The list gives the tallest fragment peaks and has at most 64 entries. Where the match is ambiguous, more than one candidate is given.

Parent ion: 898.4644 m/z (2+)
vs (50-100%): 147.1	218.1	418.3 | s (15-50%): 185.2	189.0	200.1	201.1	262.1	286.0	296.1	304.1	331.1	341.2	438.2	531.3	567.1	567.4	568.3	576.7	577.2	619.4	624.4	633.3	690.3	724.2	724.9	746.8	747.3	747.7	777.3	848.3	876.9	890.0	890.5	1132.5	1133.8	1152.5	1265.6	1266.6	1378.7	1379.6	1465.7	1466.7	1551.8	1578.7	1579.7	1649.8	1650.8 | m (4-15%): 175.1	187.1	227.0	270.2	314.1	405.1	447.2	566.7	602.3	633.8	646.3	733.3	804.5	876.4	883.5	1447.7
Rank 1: TSDTSGDFRNALLSLAK
Probability: 99%
Calculated mass: 1794.9112 Da; Error: +1.7 ppm; Matched intensity: 57%; Organism: Homo sapiens; Observed mass: 1794.914 Da; Order taken from the database: T1-S2, S5-D7, F8-A11
Annotation:
mz,ion
147.1,y_1
189.0,b_2
200.1,y_2-H2O
201.1,y_2-NH3
218.1,y_2
286.0,b_3-H2O
304.1,b_3
331.1,y_3
405.1,b_4
418.3,y_4
531.3,y_5 or b_6-H2O
567.1,y_10^2+
576.7,b_11^2+
624.4,y_11^2+ or b_12-H2O^2+
633.3,b_12^2+
646.3,b_7-H2O
733.3,b_14^2+
746.8,y_14^2+
804.5,y_15^2+
1132.5,y_10
1152.5,b_11
1265.6,b_12
1266.6,b_12 isotope
1378.7,b_13
1447.7,b_14-H2O
1465.7,b_14
1466.7,b_14 isotope
1578.7,b_15
1579.7,b_15 isotope
1649.8,b_16

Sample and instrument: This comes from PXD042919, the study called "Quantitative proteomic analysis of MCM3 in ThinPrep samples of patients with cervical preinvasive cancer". The sample analysed here came from Homo sapiens. Sample conditions: material: cervical cytology cells (ThinPrep liquid-based sample); method: Orbitrap Fusion Lumos, DDA. The digest was prepared with trypsin. MS2 resolution: low (0.5 m/z tolerance).